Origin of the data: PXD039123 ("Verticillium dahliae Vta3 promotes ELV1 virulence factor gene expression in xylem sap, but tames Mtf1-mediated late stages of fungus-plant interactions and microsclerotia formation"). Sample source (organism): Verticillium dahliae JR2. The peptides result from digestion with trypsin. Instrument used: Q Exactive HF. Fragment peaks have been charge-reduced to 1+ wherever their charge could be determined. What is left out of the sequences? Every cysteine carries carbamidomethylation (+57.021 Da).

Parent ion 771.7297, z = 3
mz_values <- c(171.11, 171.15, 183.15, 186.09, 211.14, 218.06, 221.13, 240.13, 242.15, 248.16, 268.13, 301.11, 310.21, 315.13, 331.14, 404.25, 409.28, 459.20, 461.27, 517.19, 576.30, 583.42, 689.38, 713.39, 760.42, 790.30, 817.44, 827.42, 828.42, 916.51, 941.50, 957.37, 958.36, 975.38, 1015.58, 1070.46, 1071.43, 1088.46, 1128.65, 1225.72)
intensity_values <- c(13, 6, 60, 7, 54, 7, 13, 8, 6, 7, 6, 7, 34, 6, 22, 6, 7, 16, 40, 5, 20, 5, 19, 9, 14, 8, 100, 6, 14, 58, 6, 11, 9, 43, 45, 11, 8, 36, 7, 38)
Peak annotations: 248.16 is y2, 404.25 is y4, 461.27 is y5, 576.30 is y6, 689.38 is y7, 760.42 is y8, 817.44 is y9, 916.51 is y10, 1015.58 is y11, 1225.72 is y13, 218.06 is b2, 331.14 is b3, 459.20 is b4, 790.30 is b7, 975.38 is b9, 1088.46 is b10, 957.37 is b9-H2O, 958.36 is b9-NH3, 1070.46 is b10-H2O, 1071.43 is b10-NH3, 171.11 is int. GI, 183.15 is int. LP-CO, 186.09 is int. GQ, 211.14 is int. LP, 242.15 is int. IQ, 301.11 is int. DGQ, 310.21 is int. PIV, 409.28 is int. PIVV
Peptide call: CGIQTDDGQLPIVVGAIDGVGTK 99%
Formula: C98H165N27O35S; Monoisotopic mass: 2312.1682 Da; Error: -0.4 ppm; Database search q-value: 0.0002; From protein: ATP-grasp domain-containing protein (BJF96_g4621, A0A2J8EQ78); Precursor neutral mass: 2312.167 Da; Order not fixed by the main ion series: C1-G2, T5-D7, G8-Q9, P11-I12, V20-G21, T22-K23